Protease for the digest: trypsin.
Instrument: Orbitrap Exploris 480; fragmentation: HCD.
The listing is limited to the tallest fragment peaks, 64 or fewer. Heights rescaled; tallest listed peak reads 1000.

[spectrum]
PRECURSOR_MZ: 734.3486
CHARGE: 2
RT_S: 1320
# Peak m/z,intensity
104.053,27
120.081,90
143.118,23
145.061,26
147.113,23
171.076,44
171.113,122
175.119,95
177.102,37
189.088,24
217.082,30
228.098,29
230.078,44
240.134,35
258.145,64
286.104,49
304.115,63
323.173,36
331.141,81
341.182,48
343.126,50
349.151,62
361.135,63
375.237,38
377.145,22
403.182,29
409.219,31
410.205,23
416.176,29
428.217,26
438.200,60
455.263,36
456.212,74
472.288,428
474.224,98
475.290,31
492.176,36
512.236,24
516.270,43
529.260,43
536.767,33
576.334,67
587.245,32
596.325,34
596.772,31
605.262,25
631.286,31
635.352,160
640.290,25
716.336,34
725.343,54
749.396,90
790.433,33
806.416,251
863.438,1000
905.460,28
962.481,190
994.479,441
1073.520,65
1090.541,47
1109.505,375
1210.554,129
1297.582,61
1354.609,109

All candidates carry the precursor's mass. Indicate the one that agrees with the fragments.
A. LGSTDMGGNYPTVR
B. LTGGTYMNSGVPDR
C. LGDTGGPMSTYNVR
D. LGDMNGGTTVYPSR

LGSTDMGGNYPTVR, labeled A. Compare the matched b and y ions: 16 for A, 3 for B, 4 for C and 5 for D.

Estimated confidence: 0.99
Fragment ions:
- Imm-M, 104.053
- a2, 143.118
- internal GS, 145.061
- internal ST-H2O, 171.076
- b2, 171.113
- y1, 175.119
- internal ST, 189.088
- internal TD, 217.082
- b3-H2O, 240.134
- b3, 258.145
- internal STD-H2O, 286.104
- internal STD, 304.115
- b4-H2O, 341.182
- internal GSTD, 361.135
- y3, 375.237
- y4-NH3, 455.263
- b5-H2O, 456.212
- y4, 472.288
- b5, 474.224
- b6-H2O, 587.245
- y11-H2O^2+, 596.772
- b6, 605.262
- y5, 635.352
- y12-H2O^2+, 640.290
- precursor-H2O^2+, 725.343
- y6, 749.396
- y7, 806.416
- y8, 863.438
- y9, 994.479
- y10, 1109.505
- y11, 1210.554
- y12, 1297.582
- y13, 1354.609